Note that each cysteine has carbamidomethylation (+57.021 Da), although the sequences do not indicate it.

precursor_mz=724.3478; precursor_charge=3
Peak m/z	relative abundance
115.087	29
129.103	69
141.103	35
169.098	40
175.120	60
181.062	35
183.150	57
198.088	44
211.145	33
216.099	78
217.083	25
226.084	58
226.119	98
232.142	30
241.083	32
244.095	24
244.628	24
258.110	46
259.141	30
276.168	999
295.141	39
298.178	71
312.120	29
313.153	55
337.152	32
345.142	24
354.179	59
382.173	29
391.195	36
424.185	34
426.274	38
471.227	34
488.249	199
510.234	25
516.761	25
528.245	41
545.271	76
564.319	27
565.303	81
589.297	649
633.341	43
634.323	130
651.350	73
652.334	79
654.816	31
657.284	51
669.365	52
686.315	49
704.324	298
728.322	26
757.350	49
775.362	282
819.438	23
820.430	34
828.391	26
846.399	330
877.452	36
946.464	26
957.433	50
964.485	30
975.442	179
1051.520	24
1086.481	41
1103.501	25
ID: QDKPLSPAGSSQEAADTPDTR - high, 99%
Chemical formula: C88H143N27O37 | Calculated monoisotopic mass: 2170.0138 Da | Intensity explained: 85% | Bonds covered: 12 of 20 | Protein match: Probable splicing factor YJU2B (YJU2B, P13994) | Protein positions: 357-377 | Measured neutral mass: 2170.022 Da | Residues the ladder does not order: Q1-D2, K3-S6, P7-S11
Fragment matches:
* 141.103 = int PA-CO
* 169.098 = int PA
* 175.120 = y1
* 183.150 = int PL-CO
* 211.145 = int PL
* 216.099 = a2
* 217.083 = int DT
* 226.084 = b2-H2O
* 226.119 = b4-H2O^2+
* 244.095 = b2
* 244.628 = y4^2+
* 258.110 = int QE
* 259.141 = y2-NH3
* 276.168 = y2
* 298.178 = int PLS
* 313.153 = int SPAG
* 345.142 = int SQE
* 354.179 = b3-H2O
* 391.195 = y3
* 426.274 = int KPLS
* 471.227 = y4-NH3
* 488.249 = y4
* 528.245 = int PAGSSQ
* 564.319 = b5-H2O
* 565.303 = b5-NH3
* 589.297 = y5
* 651.350 = b6-H2O
* 652.334 = b6-NH3
* 654.816 = b13-NH3^2+
* 669.365 = b6
* 686.315 = y6-H2O
* 704.324 = y6
* 757.350 = y7-H2O
* 775.362 = y7
* 819.438 = b8-H2O
* 820.430 = b8-NH3
* 828.391 = y8-H2O
* 846.399 = y8
* 877.452 = b9-NH3
* 957.433 = y9-H2O
* 964.485 = y19^2+
* 975.442 = y9
* 1051.520 = b11-NH3
* 1086.481 = y10-NH3
* 1103.501 = y10

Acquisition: Sample origin: Homo sapiens. The peptides result from digestion with trypsin. Fragmentation: HCD.